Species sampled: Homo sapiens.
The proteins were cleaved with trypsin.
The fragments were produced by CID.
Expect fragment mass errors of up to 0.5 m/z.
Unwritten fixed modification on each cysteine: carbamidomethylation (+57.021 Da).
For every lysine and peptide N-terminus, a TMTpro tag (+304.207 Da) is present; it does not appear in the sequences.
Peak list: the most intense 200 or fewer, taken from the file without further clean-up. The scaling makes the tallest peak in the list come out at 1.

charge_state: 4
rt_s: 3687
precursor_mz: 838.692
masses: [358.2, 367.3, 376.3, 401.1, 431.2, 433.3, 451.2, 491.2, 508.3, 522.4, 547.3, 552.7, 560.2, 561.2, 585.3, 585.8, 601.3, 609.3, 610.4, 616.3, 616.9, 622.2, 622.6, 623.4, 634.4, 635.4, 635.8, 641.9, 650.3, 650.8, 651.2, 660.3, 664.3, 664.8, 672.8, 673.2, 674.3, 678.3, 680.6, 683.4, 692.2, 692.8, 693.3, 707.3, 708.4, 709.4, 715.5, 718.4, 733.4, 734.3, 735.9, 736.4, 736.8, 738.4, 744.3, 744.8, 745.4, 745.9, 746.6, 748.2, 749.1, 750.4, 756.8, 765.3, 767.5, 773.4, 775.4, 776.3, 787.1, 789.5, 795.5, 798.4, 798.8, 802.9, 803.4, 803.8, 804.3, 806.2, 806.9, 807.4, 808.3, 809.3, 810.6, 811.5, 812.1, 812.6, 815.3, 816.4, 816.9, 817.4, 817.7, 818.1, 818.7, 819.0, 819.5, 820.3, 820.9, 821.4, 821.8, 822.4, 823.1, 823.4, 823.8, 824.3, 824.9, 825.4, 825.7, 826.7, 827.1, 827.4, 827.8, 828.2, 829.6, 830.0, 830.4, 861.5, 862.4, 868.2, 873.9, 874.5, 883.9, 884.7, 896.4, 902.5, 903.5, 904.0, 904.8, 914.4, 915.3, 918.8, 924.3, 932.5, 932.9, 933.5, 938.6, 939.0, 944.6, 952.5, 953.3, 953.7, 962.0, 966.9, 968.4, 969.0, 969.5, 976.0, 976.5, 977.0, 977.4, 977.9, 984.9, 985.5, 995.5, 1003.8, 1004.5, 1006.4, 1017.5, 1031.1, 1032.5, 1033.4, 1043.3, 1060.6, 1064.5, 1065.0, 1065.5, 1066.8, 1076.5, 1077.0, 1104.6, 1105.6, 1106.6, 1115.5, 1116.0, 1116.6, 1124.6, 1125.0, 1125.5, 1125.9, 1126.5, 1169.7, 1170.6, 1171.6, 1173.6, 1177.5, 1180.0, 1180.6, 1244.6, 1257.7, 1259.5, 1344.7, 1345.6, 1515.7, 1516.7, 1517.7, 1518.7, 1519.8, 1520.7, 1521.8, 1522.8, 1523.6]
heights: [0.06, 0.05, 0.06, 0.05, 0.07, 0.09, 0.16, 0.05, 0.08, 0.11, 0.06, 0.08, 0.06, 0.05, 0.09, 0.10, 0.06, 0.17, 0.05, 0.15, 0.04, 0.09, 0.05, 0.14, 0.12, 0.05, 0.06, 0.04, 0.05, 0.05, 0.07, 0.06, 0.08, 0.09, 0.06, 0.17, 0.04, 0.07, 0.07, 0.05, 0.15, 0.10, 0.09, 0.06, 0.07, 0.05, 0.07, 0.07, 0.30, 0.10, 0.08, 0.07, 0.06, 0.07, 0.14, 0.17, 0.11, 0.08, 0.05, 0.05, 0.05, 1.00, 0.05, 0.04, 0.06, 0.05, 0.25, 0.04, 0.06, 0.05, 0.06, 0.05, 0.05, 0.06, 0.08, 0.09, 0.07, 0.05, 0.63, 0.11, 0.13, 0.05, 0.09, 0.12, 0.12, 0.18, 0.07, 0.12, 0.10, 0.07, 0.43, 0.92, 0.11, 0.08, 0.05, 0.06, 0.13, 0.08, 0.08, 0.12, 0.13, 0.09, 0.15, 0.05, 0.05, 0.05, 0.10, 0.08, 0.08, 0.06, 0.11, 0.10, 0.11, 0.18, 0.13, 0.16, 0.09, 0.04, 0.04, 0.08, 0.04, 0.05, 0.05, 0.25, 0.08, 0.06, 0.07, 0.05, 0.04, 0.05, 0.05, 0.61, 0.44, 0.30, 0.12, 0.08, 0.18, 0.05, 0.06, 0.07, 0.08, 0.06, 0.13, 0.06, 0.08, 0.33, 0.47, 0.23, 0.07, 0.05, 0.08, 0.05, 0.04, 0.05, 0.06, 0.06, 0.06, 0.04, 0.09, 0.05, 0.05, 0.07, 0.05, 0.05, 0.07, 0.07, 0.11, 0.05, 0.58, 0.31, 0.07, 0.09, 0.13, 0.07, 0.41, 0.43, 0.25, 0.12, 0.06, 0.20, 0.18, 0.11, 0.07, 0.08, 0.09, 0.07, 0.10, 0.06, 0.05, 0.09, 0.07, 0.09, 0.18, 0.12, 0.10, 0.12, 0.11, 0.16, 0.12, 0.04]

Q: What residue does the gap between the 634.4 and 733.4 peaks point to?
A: Between the peaks lies a gap of 99.0, matching valine (V), for which the residue mass is 99.1.

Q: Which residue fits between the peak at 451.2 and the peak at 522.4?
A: Spacing 71.2 -> alanine (A), residue mass 71.0.

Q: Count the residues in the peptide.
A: The peptide is 26 residues long.

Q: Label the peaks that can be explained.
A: y1 (451.2), y2 (522.4), y3 (623.4), y15^2 (932.5), y16^2 (976.0), y19^2 (1125.0), y19^3 (750.4), b2 (547.3), b3 (634.4), b4 (733.4), b5 (861.5), b7 (1104.6), y1-18 (433.3), y17^2 or y7-17 (1032.5), y18^2 or a7 (1076.5), b3 isotope (635.4), b4 isotope (734.3), b5 isotope (862.4), b7 isotope (1105.6)

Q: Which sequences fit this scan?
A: ELSVQDQPSLSPTSLQNSSSHTTTAK
Confidence: 0.99